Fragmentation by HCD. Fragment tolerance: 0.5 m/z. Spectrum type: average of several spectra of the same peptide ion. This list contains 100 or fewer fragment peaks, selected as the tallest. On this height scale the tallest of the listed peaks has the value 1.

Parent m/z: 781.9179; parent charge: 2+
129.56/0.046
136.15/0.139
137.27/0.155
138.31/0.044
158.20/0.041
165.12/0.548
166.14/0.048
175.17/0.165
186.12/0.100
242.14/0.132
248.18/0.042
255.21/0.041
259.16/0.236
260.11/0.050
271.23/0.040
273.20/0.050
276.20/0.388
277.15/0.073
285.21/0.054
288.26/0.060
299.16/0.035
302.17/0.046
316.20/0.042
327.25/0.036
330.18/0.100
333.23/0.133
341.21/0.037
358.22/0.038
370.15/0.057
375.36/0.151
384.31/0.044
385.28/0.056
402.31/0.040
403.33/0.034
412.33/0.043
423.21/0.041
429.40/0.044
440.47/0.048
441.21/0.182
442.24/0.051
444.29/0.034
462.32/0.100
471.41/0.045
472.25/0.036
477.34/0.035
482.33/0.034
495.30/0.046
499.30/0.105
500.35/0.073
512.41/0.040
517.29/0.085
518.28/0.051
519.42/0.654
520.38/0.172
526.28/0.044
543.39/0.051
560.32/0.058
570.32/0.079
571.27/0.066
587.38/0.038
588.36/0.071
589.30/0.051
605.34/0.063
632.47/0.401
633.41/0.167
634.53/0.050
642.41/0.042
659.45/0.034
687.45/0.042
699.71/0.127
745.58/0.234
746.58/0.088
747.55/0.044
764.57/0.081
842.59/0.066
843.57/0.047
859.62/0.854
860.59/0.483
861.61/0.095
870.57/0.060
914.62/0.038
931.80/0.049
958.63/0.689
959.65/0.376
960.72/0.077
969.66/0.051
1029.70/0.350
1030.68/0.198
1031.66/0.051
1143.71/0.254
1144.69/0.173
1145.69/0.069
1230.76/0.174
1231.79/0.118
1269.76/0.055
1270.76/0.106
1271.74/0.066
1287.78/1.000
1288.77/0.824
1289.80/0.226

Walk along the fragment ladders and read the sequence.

With a charge of 2+, the precursor at m/z 781.9179 amounts to 1561.821 Da as a neutral molecule.

Here is the y series, read from the C-terminus and starting from water plus a proton (19.018):
y1 175.17: +156.15 = R
y2 288.26: +113.09 = L/I
y3 375.36: +87.10 = S
y4 462.32: +86.96 = S
y5 519.42: +57.10 = G
y6 632.47: +113.05 = L/I
y7 745.58: +113.11 = L/I
y8 859.62: +114.04 = N
y9 958.63: +99.01 = V
y10 1029.70: +71.07 = A
y11 1143.71: +114.01 = N
y12 1230.76: +87.05 = S
y13 1287.78: +57.02 = G
Interval from the last y ion to the full peptide (MH+): 275.05 = a mass that would fit F + K/Q, or K/Q + M(+15.99)

b fragments, read from the N-terminus, starting with one proton (1.007):
b2 276.20: +275.19 = a mass that would fit F + K/Q, or K/Q + M(+15.99)
b3 333.23: +57.03 = G
b(n) 605.34: +272.11 = a stretch that the mass alone does not identify

Partial sequence: [275.19 Da]GSNAVNLLGSSLR. L is written for L/I.

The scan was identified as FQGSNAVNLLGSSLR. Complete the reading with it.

FQ weighs 275.127, for the gap of 275.19.
Total: 1561.821 Da calculated, 1561.821 Da from the precursor.

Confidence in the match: very high, 99%
Peaks accounted for: y1-NH3 (158.20), y1 (175.17), a2 (248.18), b2-NH3 (259.16), y2-NH3 (271.23), b2 (276.20), y2 (288.26), b3-NH3 (316.20), b3 (333.23), y3-NH3 (358.22), y3 (375.36), b4-H2O (402.31), y4-H2O (444.29), y4 (462.32), b5-NH3 (517.29), y5 (519.42), y5 iso1 (520.38), b6-H2O (587.38), b6-NH3 (588.36), b6 (605.34), y6 (632.47), y6 iso1 (633.41), b7-NH3 (687.45), y14-H2O 2+ (699.71), y7 (745.58), y7 iso1 (746.58), y8-NH3 (842.59), y8 (859.62), y8 iso1 (860.59), y9 (958.63), y9 iso1 (959.65), y10 (1029.70), y10 iso1 (1030.68), y11 (1143.71), y11 iso1 (1144.69), y12 (1230.76), y12 iso1 (1231.79), y13-H2O (1269.76), y13-NH3 (1270.76), y13-NH3 iso1 (1271.74), y13 (1287.78), y13 iso1 (1288.77)